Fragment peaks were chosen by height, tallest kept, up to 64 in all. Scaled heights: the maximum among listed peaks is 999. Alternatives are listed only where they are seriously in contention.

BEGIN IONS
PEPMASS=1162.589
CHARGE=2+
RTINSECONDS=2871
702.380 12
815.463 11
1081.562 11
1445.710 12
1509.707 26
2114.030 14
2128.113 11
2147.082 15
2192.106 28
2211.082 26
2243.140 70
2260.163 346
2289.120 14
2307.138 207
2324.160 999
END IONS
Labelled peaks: 1509.707: y12; 2114.030: y17; 2211.082: y18 +P; 702.380: b6; 815.463: b7 +I; 1081.562: b9 +HE; 2192.106: b18; 1445.710: y12-CH4SO; 2147.082: y18-CH4SO; 2128.113: b18-CH4SO; 2324.160: p
Candidate sequences:
* LPQSYLIHEHM[Oxidation]VITDRIEN (90%)
Mods: oxidation on M11; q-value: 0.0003; Protein: Integral membrane protein 2B (ITM2B, Q3T0P7); Position in protein: 193-211

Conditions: Organism: Bos taurus. Cell lysis, BoLA-I depletion then BoLA-DR immunoaffinity capture (ILA-21), acid elution, RP-HPLC fractionation with odd/even pooling; nanoLC-MS/MS on PepMap C18, HCD top20 on Orbitrap Fusion Lumos or Q Exactive HF-X. There was no protease digestion in this experiment.